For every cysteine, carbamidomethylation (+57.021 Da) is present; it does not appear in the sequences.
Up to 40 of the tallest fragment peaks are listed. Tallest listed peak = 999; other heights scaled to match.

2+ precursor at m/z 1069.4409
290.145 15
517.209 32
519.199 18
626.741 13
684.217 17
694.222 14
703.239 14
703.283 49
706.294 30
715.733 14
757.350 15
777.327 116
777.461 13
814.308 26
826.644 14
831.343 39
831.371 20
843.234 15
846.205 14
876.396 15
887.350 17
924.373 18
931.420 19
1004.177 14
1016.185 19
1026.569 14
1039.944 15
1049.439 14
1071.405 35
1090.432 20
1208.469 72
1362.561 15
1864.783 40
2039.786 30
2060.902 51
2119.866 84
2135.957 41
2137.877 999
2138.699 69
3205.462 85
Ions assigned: y2+ (290.145), b4+ (517.209), b5+ (703.283), y5+ (706.294), y6+ (777.327), b6-NH3+ (814.308), b6+ (831.343), y7+ (876.396), y15-NH3++ (924.373), b8+ (1090.432), y10+ (1208.469), y15+ (1864.783), precursor+ (2137.877)
Proposed peptide: CIDQWQVCDGVAQCQDR
How sure: 0.99
Modified residues: only the fixed ones | Formula: C85H132N28O31S3 | Theoretical neutral mass: 2136.8775 Da | Error: -4.8 ppm | Explained intensity: 68% | Residues whose order the peaks leave open: C1-I2, D3-Q4, D9-G10, Q13-Q15, D16-R17

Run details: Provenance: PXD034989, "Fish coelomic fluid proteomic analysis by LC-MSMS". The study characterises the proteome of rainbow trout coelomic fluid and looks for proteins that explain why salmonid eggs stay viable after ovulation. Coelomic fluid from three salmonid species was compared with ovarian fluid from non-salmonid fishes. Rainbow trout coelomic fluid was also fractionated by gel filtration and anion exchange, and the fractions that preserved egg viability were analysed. Protease: trypsin. Instrument: timsTOF Pro.